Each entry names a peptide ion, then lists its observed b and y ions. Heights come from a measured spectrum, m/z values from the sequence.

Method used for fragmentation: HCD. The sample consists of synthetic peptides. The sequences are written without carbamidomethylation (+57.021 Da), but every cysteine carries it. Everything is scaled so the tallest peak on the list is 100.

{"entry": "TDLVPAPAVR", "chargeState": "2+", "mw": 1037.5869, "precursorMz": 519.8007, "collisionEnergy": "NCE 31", "moz": [610.3671, 330.1660, 217.0819, 305.6872, 709.4355, 442.2773, 429.2344, 822.5196, 175.1190, 513.3143], "RelativeIntensity": [100, 42, 15, 7, 6, 4, 3, 3, 2, 2], "assignment": ["y6+", "b3+", "b2+", "y6++", "y7+", "y4+", "b4+", "y8+", "y1+", "y5+"]}

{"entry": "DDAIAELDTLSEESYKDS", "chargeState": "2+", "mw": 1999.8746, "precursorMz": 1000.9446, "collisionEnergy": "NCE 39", "moz": [302.0983, 231.0612, 349.1718, 512.2351, 486.2195, 599.2672, 728.3098, 944.3843, 615.2620, 857.3523, 1273.5431, 1057.4684, 1158.5161, 106.0499, 1386.6271, 1586.7068], "RelativeIntensity": [100, 85, 22, 10, 7, 7, 5, 5, 4, 3, 3, 2, 2, 1, 1, 1], "assignment": ["b3+", "b2+", "y3+", "y4+", "b5+", "y5+", "y6+", "y8+", "b6+", "y7+", "y11+", "y9+", "y10+", "y1+", "y12+", "y14+"]}

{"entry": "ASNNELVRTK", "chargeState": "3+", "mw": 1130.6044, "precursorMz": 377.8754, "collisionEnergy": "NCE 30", "moz": [503.3300, 616.4141, 530.7909, 404.2616, 745.4567, 487.2749, 430.2534, 159.0764, 859.4996, 147.1128, 248.1605, 308.7107, 252.1686, 373.2320, 493.2567, 516.2049, 387.1623, 202.6344, 985.5061], "RelativeIntensity": [100, 92, 68, 58, 47, 45, 40, 35, 31, 23, 13, 10, 8, 7, 5, 5, 3, 2, 2], "assignment": ["y4+", "y5+", "y9++", "y3+", "y6+", "y8++", "y7++", "b2+", "y7+", "y1+", "y2+", "y5++", "y4++", "y6++", "b9++", "b5+", "b4+", "y3++", "b9+"]}

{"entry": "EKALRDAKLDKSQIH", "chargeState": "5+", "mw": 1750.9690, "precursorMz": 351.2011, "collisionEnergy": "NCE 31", "moz": [156.0768, 484.2514, 420.7323, 364.1903, 269.1608, 306.6768, 347.2014, 612.3464, 727.3734, 484.7798, 329.1819, 323.5223, 397.2194, 242.6293, 475.2720, 498.9511, 840.4574], "RelativeIntensity": [100, 33, 27, 23, 20, 14, 14, 10, 10, 6, 5, 4, 4, 2, 2, 2, 2], "assignment": ["y1+", "y4+", "y7++", "y6++", "y2+", "y5++", "y9+++", "y5+", "y6+", "y8++", "b3+", "y8+++", "y3+", "y4++", "y12+++", "y13+++", "y7+"]}